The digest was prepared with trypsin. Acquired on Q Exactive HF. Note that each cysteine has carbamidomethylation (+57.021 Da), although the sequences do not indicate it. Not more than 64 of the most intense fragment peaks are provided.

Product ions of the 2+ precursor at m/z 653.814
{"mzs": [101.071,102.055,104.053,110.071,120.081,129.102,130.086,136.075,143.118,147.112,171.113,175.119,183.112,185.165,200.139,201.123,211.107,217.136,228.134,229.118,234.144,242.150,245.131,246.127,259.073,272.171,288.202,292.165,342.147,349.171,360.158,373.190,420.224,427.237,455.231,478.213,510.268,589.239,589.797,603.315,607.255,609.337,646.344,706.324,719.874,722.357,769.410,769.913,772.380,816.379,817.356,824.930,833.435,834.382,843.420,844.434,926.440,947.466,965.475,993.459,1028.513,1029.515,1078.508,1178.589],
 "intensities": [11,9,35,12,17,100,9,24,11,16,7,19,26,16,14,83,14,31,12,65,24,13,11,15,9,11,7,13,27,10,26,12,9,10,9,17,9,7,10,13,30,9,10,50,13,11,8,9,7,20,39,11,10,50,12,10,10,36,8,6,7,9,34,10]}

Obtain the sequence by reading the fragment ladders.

The precursor has m/z 653.814 and charge 2+, which gives a neutral mass of 1305.613 Da.

y series (read from the C-terminus; start 19.018, water plus a proton):
y1 147.112: +128.094 = K
y2 234.144: +87.032 = S
y3 349.171: +115.027 = D
y4 478.213: +129.042 = E
y5 607.255: +129.042 = E
y6 706.324: +99.069 = V
y7 834.382: +128.058 = Q
y8 947.466: +113.084 = L/I
y9 1078.508: +131.042 = M
End of the y ladder to MH+: 228.11 = possibly D + L/I, or E + V, or M + P

b series, reading in from the N-terminus, initial value a proton (1.007):
b2 229.118: +228.111 = possibly D + L/I, or E + V, or M + P
b3 360.158: +131.040 = M

Sequence with mass gaps: (228.111 Da)MLQVEEDSK. Any L could be I.

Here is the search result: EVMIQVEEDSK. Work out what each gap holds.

228.111 = EV (calculated 228.111)
Its calculated mass is 1305.612 Da, and the precursor gives 1305.613.

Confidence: confident, 99%
Ion assignments:
147.11  y(1)+
234.14  y(2)+
349.17  y(3)+
478.21  y(4)+
607.26  y(5)+
706.32  y(6)+
834.38  y(7)+
947.47  y(8)+
1078.51  y(9)+
229.12  b(2)+
360.16  b(3)+
129.10  y(1)-H2O+
130.09  y(1)-NH3+
816.38  y(7)-H2O+
817.36  y(7)-NH3+
211.11  b(2)-H2O+
342.15  b(3)-H2O+
455.23  b(4)-H2O+
102.06  a(1)+
201.12  a(2)+
200.14  int QV-CO
217.14  int MI-CO
228.13  int QV
242.15  int IQ
245.13  int MI
373.19  int MIQ
101.07  immonium Q
104.05  immonium M